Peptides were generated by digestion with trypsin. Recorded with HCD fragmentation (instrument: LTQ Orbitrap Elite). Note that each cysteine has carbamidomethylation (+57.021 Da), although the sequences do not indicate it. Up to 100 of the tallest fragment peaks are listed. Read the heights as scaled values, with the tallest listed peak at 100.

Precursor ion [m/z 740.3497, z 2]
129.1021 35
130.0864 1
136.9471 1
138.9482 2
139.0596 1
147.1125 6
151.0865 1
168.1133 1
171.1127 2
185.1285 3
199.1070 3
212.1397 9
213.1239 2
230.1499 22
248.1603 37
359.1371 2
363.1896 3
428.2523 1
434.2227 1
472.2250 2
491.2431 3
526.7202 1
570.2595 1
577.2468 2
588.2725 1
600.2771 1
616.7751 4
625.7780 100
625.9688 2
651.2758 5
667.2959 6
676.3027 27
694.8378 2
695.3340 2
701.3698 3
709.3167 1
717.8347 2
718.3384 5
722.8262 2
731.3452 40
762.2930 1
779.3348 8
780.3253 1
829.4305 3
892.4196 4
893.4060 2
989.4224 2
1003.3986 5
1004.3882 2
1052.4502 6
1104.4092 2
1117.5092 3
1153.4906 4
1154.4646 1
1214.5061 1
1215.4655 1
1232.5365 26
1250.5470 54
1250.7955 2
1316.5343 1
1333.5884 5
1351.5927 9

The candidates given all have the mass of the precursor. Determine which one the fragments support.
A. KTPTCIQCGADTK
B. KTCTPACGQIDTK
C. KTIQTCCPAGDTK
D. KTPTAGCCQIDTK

Selected: A, KTPTCIQCGADTK. Tally of matched b and y ions: 26 for A, 15 for B, 14 for C and 18 for D.

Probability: 99%
Interpreted peaks: {"129.10": "y1-18", "130.09": "y1-17", "147.11": "y1", "171.11": "TP-28 internal", "199.11": "TP internal", "212.14": "b2-18", "213.12": "b2-17", "230.15": "b2", "248.16": "y2", "359.14": "PTC internal", "363.19": "y3", "428.25": "b4", "434.22": "y4", "472.23": "PTCI internal", "491.24": "y5", "526.72": "y9(2+)", "577.25": "y10(2+)", "588.27": "b5", "600.28": "PTCIQ internal", "616.78": "b11(2+)", "625.78": "y11(2+)", "651.28": "y6", "667.30": "b12(2+)", "676.30": "y12(2+)", "701.37": "b6", "731.35": "parent-18(2+)", "779.33": "y7", "829.43": "b7", "892.42": "y8", "1052.45": "y9", "1117.51": "b10", "1153.49": "y10", "1232.54": "b11", "1250.55": "y11", "1333.59": "b12", "1351.59": "y12"}